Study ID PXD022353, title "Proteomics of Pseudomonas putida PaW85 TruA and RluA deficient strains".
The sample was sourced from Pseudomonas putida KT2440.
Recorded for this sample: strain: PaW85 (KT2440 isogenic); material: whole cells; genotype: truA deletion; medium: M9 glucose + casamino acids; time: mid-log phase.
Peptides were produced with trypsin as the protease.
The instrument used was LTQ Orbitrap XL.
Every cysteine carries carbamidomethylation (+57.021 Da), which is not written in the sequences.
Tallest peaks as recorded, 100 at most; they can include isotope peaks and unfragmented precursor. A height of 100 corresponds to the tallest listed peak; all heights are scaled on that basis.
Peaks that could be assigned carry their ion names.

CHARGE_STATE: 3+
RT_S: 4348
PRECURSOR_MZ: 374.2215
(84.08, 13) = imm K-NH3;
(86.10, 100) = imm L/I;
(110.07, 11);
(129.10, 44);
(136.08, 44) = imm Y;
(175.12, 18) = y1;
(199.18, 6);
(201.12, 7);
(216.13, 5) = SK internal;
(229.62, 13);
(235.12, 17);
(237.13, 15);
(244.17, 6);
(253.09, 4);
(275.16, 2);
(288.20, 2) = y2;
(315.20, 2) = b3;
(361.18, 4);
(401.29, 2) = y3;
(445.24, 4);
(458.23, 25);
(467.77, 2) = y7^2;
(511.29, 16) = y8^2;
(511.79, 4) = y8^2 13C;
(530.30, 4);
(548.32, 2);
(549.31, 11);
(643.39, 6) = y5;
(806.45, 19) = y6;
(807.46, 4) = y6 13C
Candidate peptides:
#1 VSKYNQLLR: high
Precursor error: +2.3 ppm | Matched intensity: 57% | Backbone bonds with an ion: 7 of 8 | Order not shown by the fragments: N5-Q6